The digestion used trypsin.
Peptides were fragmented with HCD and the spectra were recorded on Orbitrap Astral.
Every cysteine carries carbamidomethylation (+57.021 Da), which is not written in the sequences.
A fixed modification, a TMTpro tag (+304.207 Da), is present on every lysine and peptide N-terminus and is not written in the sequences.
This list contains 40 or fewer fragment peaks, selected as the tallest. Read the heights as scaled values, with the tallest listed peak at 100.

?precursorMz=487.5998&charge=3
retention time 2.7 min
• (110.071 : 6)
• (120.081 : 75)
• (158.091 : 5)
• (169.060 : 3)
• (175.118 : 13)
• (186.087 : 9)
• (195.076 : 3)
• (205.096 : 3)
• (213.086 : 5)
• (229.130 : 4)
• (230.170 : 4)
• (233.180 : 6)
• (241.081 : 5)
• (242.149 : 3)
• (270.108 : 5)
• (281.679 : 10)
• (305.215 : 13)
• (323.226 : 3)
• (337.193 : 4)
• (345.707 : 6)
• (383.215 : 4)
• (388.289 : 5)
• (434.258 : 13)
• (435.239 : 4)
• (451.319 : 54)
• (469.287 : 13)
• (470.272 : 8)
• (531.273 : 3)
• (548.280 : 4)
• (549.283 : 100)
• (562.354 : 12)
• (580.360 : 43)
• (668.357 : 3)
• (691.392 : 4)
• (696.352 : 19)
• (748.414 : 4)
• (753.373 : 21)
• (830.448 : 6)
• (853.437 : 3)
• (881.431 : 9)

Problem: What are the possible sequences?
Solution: EDFGQEK - near certain

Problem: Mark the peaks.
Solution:
ion	m/z
Imm-F	120.081
internal GQ-CO	158.091
internal GQ	186.087
internal FG	205.096
y2-H2O++	281.679
whole tag	305.215
y3-H2O++	345.707
b1	434.258
y1	451.319
b2-H2O	531.273
b2	549.283
y2-H2O	562.354
y2	580.360
a3	668.357
y3-NH3	691.392
b3	696.352
y4-NH3	748.414
b4	753.373
a5	853.437
b5	881.431

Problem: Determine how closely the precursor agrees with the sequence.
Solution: -1.9 ppm, based on a calculated m/z of 487.6007.

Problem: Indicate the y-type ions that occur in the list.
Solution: y1 and y2.